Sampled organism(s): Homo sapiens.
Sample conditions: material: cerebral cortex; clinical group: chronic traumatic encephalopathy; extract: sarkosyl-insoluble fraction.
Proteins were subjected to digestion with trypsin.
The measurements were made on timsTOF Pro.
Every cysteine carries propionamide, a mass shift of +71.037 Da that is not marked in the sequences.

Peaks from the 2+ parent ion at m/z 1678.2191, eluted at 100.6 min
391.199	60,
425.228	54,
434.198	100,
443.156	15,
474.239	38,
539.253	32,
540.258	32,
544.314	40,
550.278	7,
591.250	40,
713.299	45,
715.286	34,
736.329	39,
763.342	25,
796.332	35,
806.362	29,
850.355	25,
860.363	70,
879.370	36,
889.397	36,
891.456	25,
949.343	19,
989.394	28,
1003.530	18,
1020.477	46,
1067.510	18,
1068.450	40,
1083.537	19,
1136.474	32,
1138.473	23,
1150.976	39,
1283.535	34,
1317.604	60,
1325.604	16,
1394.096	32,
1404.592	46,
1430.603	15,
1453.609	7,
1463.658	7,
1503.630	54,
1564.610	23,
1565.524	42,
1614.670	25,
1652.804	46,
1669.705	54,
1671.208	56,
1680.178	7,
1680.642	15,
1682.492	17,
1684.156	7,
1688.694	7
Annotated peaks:
- 539.253: y4
- 713.299: y5 +C
- 860.363: y6 +F
- 989.394: y7 +E
- 1136.474: y8 +F
- 1283.535: y9 +F
- 1430.603: y10 +F
- 1503.630: y27 2+
- 1614.670: b16
- 1669.705: p-NH3 2+
Likeliest peptide: YWTVGSDSAVTSSGDTPVDFFFEFCDYNK 90%
Monoisotopic mass: 3354.4339 Da
Mass error: -3.1 ppm
Explained intensity: 23%
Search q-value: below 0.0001
Source protein: Fascin (FSCN1, Q16658)
Position in protein: 432-460
Taxon: Homo sapiens
Measured neutral mass: 3354.424 Da